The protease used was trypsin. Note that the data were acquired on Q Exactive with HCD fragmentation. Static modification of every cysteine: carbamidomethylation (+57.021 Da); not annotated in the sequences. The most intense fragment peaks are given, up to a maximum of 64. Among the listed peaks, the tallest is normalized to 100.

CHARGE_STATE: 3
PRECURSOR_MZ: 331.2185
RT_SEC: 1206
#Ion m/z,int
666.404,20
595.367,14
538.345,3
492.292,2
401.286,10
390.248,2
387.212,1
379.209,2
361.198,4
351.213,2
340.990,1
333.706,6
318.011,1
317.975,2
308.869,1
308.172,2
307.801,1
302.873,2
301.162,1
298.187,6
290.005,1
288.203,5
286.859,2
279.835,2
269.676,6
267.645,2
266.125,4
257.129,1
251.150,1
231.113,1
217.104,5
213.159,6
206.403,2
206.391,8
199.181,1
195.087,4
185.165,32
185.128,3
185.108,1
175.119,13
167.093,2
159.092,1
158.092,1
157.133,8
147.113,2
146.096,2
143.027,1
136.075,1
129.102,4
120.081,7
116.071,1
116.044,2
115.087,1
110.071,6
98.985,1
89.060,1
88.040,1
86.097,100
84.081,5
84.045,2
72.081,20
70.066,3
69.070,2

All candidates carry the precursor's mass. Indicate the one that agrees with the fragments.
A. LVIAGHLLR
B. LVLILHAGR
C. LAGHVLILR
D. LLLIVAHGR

Which one? A, LVIAGHLLR. Tally of matched b and y ions: 11 for A, 5 for B, 5 for C and 1 for D.

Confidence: confident
Ion assignments: y1 +R = 175.119, y2 +L = 288.203, y3 +L = 401.286, y4 +H = 538.345, y4++ = 269.676, y5 +G = 595.367, y5++ = 298.187, y6 +A = 666.404, y6++ = 333.706, y7++ +I = 390.248, b2 +LV = 213.159, y1-NH3 = 158.092, a2 = 185.165, int IA-CO = 157.133, int GH-CO = 167.093, int IA = 185.128, int GH = 195.087, int HL = 251.150, int AGH = 266.125, int GHL = 308.172, int IAGH = 379.209, immonium V = 72.081, immonium L/I = 86.097, immonium H = 110.071